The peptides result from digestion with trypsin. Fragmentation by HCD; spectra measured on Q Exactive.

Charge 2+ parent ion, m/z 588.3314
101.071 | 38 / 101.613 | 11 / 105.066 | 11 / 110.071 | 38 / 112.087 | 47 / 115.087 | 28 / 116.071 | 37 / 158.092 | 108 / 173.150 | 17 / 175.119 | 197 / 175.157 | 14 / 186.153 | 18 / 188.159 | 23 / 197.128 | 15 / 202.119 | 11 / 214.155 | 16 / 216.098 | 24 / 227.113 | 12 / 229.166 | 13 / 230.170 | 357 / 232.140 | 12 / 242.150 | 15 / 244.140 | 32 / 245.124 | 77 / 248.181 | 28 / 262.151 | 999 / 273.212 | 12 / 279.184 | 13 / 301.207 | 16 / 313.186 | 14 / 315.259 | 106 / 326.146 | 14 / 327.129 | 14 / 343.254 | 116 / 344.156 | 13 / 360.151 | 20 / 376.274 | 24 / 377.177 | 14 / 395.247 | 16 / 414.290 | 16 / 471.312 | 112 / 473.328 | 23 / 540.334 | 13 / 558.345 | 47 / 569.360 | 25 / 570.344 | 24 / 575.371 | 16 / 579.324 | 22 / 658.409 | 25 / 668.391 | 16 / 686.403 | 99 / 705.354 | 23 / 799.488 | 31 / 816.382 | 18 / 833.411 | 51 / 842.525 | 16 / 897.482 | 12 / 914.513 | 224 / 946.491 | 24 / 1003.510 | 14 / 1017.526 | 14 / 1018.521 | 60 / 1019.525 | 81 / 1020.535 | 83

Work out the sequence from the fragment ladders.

A precursor at m/z 588.3314 with charge 2+ means a neutral mass of 1174.648 Da.

From the C-terminus, the y series, with water plus one proton (19.018) as its origin:
y1 175.119: +156.101 = R
y2 262.151: +87.032 = S
y3 377.177: +115.026 = D
y? 705.354: +328.177 = a gap that this step does not resolve
y? 833.411: +128.057 = Q
Between the last y ion and the whole peptide (MH+): 342.24 = L/I with the terminal +229.16

From the N-terminus, the b series, with one proton (1.007) as its origin:
b1 343.254: +342.247 = L/I with the terminal +229.16
b2 471.312: +128.058 = Q
b3 558.345: +87.033 = S
b4 686.403: +128.058 = Q
b5 799.488: +113.085 = L/I
b6 914.513: +115.025 = D
From the final b ion to the full peptide (MH+, water subtracted): 243.13 = a gap consistent with R + S

The matched sequence, [TMT6plex]-IQSQIDSR, has a theoretical mass of 1174.651 Da. The steps do not tell L from I, so the letters chosen there are not shown by the ladders.

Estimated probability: 99%
Matched peaks:
  101.07 imm. Q
  112.09 imm. R-NH3
  158.09 y1-NH3
  175.12 y1
  214.16 internal QI-CO
  216.10 internal QS
  230.17 cleaved tag
  242.15 internal QI
  244.14 y2-H2O
  245.12 y2-NH3
  262.15 y2
  315.26 a1
  326.15 internal QSQ-H2O
  343.25 b1
  344.16 internal QSQ
  360.15 y3-NH3
  377.18 y3
  471.31 b2
  540.33 b3-H2O
  558.35 b3
  579.32 p-H2O 2+
  658.41 a4
  668.39 b4-H2O
  686.40 b4
  705.35 y6
  799.49 b5
  816.38 y7-NH3
  833.41 y7
  897.48 b6-NH3
  914.51 b6